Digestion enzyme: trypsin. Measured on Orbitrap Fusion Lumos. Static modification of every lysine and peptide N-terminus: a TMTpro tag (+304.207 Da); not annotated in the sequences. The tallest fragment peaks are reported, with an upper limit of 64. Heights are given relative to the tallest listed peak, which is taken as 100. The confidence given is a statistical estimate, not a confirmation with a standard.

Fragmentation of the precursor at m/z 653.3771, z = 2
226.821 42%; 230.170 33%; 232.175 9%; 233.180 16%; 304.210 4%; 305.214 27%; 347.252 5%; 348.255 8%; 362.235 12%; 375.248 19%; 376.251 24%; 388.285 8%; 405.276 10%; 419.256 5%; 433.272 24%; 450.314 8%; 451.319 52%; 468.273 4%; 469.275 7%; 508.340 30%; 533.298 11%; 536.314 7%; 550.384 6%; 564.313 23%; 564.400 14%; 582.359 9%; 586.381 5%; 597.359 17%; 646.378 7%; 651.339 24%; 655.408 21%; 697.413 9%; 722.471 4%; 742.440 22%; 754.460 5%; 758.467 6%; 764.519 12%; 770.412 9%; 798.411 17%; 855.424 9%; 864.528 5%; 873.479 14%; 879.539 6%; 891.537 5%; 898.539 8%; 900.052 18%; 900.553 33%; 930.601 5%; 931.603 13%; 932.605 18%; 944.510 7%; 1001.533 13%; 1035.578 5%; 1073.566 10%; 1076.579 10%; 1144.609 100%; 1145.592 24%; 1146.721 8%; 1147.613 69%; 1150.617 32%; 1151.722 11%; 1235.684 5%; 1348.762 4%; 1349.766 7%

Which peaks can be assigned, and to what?
451.319 -> y1 | 508.340 -> y2 | 305.214 -> intact tag | 433.272 -> b2 | 651.339 -> b4 | 564.313 -> b3 | 742.440 -> y4 | 655.408 -> y3 | 798.411 -> b5 | 873.479 -> y5 | 362.235 -> b1 | 405.276 -> a2 | 770.412 -> a5 | 536.314 -> a3 | 944.510 -> y6

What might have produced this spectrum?
GAMSFGK
Assignment confidence: 99%

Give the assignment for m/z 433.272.
The peak at m/z 433.272 is assigned to b2, which represents the first 2 residues (GA), charge 1+.

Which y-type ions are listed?
y1, y2, y3, y4, y5 and y6.

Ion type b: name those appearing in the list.
b1, b2, b3, b4 and b5.